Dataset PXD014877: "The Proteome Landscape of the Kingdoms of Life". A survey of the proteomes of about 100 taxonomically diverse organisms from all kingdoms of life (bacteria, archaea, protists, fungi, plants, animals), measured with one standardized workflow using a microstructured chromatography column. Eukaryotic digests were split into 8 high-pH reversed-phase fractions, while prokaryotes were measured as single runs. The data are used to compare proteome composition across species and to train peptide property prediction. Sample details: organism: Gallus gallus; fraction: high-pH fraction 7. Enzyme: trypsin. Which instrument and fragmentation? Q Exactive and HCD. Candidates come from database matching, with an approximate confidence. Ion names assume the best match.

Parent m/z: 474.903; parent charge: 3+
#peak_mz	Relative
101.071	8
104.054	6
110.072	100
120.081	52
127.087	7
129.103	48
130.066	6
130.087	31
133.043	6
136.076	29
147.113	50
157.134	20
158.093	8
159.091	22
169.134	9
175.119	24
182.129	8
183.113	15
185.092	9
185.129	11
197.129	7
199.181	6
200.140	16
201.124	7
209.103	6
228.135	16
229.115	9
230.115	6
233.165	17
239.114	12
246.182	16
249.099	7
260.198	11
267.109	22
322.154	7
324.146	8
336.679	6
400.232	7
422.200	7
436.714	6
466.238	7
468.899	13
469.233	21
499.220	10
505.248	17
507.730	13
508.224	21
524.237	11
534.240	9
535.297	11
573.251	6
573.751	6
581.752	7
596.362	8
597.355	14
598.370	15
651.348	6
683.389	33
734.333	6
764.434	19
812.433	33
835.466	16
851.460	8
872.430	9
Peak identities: [(147.113, "y1 +K"), (260.198, "y2 +L"), (535.297, "y5 +SGM"), (336.679, "y6²⁺ +H"), (872.430, "y8 +AE"), (436.714, "y8²⁺"), (505.248, "y9²⁺ +H"), (228.135, "b2 +QV"), (129.103, "y1-H2O"), (130.087, "y1-NH3"), (534.240, "b4-NH3"), (734.333, "b6-NH3"), (507.730, "b9-H2O²⁺"), (508.224, "b9-NH3²⁺"), (573.251, "b10-H2O²⁺"), (573.751, "b10-NH3²⁺"), (101.071, "a1"), (200.140, "a2"), (468.899, "precursor-H2O³⁺"), (469.233, "precursor-NH3³⁺"), (209.103, "int. HA"), (239.114, "int. EH-CO"), (249.099, "int. EH-H2O"), (267.109, "int. EH"), (324.146, "int. WH"), (104.054, "immonium M"), (110.072, "immonium H"), (159.091, "immonium W")]
Candidates: {"QVWHAEHSGMLK": "firm, 99%"}
PTMs: none; Elemental formula: C63H95N19O17S; Calculated mass: 1421.6874 Da; Bond coverage: 7 of 11; From protein: Ezrin (EZR, A0A8V0XUZ3); Protein positions: 206-217; Observed mass: 1421.687 Da; Cleavage: one end was not made by the enzyme; Order not shown by the fragments: Q1-V2, A5-E6, S8-M10